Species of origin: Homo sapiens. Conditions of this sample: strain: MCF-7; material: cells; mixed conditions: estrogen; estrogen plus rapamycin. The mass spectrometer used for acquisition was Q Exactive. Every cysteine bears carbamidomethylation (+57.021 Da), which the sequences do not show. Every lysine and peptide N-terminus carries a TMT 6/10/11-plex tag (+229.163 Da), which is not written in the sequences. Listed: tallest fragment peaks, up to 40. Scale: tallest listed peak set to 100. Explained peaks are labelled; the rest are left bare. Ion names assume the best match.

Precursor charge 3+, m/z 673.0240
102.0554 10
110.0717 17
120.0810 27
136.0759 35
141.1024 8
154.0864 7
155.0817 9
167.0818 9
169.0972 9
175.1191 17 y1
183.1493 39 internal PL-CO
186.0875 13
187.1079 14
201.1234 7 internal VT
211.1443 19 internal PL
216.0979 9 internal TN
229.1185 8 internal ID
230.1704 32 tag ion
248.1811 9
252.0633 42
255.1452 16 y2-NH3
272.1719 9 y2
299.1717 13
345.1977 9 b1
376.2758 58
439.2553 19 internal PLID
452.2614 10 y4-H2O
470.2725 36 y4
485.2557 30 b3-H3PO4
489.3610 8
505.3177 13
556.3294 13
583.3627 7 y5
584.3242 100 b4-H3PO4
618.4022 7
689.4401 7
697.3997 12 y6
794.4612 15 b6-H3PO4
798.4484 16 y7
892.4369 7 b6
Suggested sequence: DAS(ph)VPLIDVTNLPTPR (0.99)
Chemical formula: C83[13C]4H147N21[15N]O30P | Precursor mass error: +0.3 ppm | Intensity explained: 56% | Backbone bonds with an ion: 8 of 15 | Protein match: Exocyst complex component 4 (EXOC4, Q96A65) | Location: 224-239 | Taxon: Homo sapiens | Neutral mass: 2016.050 Da | Order taken from the database: A2-L6, I7-V9, P13-T14